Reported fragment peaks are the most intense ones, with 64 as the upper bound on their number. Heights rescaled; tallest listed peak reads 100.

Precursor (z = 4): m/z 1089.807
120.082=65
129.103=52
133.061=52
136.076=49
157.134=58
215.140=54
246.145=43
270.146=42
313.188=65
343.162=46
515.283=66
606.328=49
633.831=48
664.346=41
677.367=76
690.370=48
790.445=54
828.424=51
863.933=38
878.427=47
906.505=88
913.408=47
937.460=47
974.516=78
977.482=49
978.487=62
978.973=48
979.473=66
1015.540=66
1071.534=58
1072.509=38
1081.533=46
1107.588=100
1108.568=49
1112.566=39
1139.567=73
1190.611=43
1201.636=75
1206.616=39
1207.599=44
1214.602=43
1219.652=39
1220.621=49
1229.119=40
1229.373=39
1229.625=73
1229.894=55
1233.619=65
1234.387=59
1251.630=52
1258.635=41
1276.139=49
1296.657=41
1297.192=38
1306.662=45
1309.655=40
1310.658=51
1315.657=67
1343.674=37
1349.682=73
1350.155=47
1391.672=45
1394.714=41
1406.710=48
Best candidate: AIQEYGLKPHEIFEANDLFENVNHTQVQSTLIALAGM(ox)AK
Assignment confidence: 0.90
Modifications: oxidation on M37
Formula: C194H303N51O61S
Calculated mass: 4355.1896 Da
Share of listed intensity explained: 31%
Bonds covered: 12 of 38
Protein match: Calponin (cnn1b, A0A0R4IGU0)
Position in protein: 93-131
Taxon: Danio rerio
Measured neutral mass: 4355.199 Da
Explained peaks: {"677.367": "y(7)", "1315.657": "y(24)++", "120.082": "immonium F", "313.188": "b(3)", "978.487": "b(17)++", "157.134": "a(2)", "790.445": "y(8)", "129.103": "y(1)-H2O", "828.424": "b(14)++", "136.076": "immonium Y", "1108.568": "b(19)++", "606.328": "y(6)", "633.831": "b(11)++", "690.370": "b(12)++", "1406.710": "y(26)-H2O++", "343.162": "NDL internal", "1306.662": "y(24)-H2O++", "1258.635": "y(23)++", "1219.652": "y(12)", "863.933": "b(15)++"}

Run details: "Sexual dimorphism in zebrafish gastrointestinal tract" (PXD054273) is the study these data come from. The sample material stems from Danio rerio. The sample: material: gastrointestinal tract. Protein digestion was performed with trypsin. Fragment spectra were generated by HCD and measured on Q Exactive HF.